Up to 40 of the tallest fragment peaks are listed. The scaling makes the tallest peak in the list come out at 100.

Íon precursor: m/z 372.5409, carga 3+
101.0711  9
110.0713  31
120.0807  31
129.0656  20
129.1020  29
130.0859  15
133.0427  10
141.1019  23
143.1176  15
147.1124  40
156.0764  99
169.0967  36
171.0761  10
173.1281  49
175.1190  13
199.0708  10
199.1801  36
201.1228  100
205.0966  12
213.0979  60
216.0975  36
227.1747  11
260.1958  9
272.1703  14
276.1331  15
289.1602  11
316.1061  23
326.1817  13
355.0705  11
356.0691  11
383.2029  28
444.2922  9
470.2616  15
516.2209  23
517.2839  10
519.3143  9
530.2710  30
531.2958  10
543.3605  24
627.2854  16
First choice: IADFAKPPEK (60%)
Observed mass: 1114.601 Da
Fragment matches:
m/z 120.0807: immonium F
m/z 129.1020: y1-H2O
m/z 130.0859: y1-NH3
m/z 147.1124: y1
m/z 470.2616: y4

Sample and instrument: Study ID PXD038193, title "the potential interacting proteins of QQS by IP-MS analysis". Source organism: Arabidopsis thaliana. Sample details: material: anthers; time: flower stage 12-15; genotype: QQS overexpression (35S:QQS-Flag); extract: anti-FLAG immunoprecipitation. Protease: trypsin. MS2 spectra: HCD, acquired on LTQ.